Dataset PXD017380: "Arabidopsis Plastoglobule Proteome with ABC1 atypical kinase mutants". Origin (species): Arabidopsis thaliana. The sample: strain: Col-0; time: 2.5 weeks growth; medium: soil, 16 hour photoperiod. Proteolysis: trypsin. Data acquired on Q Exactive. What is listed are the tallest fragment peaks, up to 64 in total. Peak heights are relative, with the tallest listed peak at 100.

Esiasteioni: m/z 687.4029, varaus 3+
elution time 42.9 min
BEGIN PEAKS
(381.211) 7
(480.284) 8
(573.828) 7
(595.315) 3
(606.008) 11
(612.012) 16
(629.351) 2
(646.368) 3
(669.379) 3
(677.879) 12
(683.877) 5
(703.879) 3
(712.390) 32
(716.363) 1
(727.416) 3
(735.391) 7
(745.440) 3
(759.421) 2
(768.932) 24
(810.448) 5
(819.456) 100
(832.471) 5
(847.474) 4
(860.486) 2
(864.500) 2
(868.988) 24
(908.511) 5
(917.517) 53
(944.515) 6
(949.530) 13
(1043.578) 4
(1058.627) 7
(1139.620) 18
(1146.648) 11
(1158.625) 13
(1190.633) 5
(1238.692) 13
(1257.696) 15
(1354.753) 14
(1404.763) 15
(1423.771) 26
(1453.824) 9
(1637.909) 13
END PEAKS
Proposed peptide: LIPVTLGQVFQRIDVFSK (very strong, 99%)
Monoisotopic mass: 2059.1830 Da | Precursor error: +1.9 ppm | Intensity explained: 68% | Cleavages seen: 12 of 17 | Order taken from the database: F10-Q11, R12-I13, F16-K18
Annotated peaks:
m/z 381.211: y3
m/z 480.284: y4
m/z 595.315: y5
m/z 612.012: y16³⁺
m/z 683.877: y11²⁺
m/z 703.879: y12-NH3²⁺
m/z 712.390: y12²⁺
m/z 768.932: y13²⁺
m/z 810.448: y14-H2O²⁺
m/z 819.456: y14²⁺
m/z 847.474: y7-NH3
m/z 860.486: y15-NH3²⁺
m/z 864.500: y7
m/z 868.988: y15²⁺
m/z 908.511: y16-H2O²⁺
m/z 917.517: y16²⁺
m/z 1139.620: y9
m/z 1238.692: y10
m/z 1423.771: y12
m/z 1637.909: y14